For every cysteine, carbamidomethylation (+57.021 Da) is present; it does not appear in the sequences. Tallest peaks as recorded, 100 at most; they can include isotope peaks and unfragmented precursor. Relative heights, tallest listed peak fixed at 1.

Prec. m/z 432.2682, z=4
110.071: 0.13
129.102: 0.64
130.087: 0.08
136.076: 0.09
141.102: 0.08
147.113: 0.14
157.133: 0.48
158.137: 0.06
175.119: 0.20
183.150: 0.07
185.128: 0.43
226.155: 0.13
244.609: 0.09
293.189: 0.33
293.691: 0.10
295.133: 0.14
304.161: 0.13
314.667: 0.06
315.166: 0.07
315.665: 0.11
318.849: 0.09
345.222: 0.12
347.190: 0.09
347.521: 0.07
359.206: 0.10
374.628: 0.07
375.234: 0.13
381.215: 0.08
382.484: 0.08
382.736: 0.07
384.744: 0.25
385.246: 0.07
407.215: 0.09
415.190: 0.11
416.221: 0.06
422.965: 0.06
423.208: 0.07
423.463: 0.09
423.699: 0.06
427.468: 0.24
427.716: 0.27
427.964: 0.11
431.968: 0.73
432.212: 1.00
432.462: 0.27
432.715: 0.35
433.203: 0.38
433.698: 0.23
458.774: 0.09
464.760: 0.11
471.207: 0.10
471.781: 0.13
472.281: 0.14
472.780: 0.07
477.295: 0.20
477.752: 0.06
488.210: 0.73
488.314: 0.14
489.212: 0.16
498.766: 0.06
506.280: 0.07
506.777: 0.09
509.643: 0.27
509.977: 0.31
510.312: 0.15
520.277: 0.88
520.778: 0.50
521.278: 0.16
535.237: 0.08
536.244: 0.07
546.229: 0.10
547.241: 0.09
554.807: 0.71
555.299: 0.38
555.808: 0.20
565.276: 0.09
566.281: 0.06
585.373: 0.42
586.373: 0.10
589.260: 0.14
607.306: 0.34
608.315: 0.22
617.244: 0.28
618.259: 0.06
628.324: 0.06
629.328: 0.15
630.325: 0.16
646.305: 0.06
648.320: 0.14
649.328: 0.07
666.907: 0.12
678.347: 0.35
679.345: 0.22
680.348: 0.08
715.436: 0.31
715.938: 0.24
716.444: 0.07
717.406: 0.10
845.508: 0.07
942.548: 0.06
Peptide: KAPPPRPTAPKPLLSR
Match confidence: confident, 99%
Modifications: none; Molecular formula: C79H136N24O19; Mass error: +1.4 ppm; Intensity explained: 18%; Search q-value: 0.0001; Protein match: Tyrosine-protein phosphatase non-receptor type 23 (Ptpn23, Q6PB44); Measured neutral mass: 1725.044 Da
Peak assignments: {"175.12": "y1", "293.19": "y5²⁺", "293.69": "y5²⁺+i", "375.23": "y3", "382.48": "y14⁴⁺", "382.74": "y14⁴⁺+i", "458.77": "b9²⁺", "477.30": "y13³⁺", "488.31": "y4", "509.64": "y14³⁺", "509.98": "y14³⁺+i", "510.31": "y14³⁺+2i", "585.37": "y5", "586.37": "y5+i", "666.91": "y12²⁺", "715.44": "y13²⁺", "715.94": "y13²⁺+i", "716.44": "y13²⁺+2i", "845.51": "b8"}

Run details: The sample was obtained from Mus musculus. Sample conditions: material: primary myoblasts; genotype: floxed control (Tnf flox); time: 2 days differentiation; extract: cytoplasmic protein fraction. Protease: trypsin. Instrument: Orbitrap Exploris 480; fragmentation: HCD.